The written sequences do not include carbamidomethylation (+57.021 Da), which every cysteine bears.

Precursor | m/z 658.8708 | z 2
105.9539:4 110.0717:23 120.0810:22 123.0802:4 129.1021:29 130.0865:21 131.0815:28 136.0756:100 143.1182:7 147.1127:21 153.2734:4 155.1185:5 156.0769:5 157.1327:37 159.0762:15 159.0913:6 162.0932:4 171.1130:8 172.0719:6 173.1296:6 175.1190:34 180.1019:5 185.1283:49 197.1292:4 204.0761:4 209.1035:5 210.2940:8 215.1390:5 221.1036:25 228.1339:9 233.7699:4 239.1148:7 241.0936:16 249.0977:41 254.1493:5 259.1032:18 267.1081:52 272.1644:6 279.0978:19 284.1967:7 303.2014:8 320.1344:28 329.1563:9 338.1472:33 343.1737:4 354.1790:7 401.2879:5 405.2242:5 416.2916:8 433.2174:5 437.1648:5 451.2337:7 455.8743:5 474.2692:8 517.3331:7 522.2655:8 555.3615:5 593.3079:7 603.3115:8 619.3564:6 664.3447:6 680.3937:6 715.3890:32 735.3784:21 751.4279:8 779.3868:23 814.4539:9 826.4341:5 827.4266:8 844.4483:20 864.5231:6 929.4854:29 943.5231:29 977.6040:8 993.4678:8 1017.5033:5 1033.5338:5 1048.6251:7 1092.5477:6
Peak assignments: y1 +K at 147.1127, y4 +NNF at 522.2655, y5 +A at 593.3079, y6 +A at 664.3447, y7 +A at 735.3784, y10 +ANL at 1033.5338, b2 +AL at 185.1283, b3 +V at 284.1967, y1-H2O at 129.1021, y1-NH3 at 130.0865, a2 at 157.1327, immonium F at 120.0810
Best match: ALVANLAAANNFK 0.99
Mods: none
Calculated monoisotopic mass: 1315.7248 Da
Precursor mass error: +1.7 ppm
Intensity explained: 21%
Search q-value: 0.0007
Protein: Adenosine kinase (PHATRDRAFT_51242, B7GCE4)
Position in protein: 132-144
Organism: Phaeodactylum tricornutum
Observed mass: 1315.727 Da
Stretches of unproven order: A1-L2, A4-L6, N10-F12

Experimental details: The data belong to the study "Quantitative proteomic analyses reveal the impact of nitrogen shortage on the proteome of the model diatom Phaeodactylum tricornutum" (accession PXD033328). Organism of origin: Phaeodactylum tricornutum. The sample: strain: Pt1 CCMP2561; material: cells; time: 7 days. Proteins were digested with trypsin. Acquired on Q Exactive HF with HCD.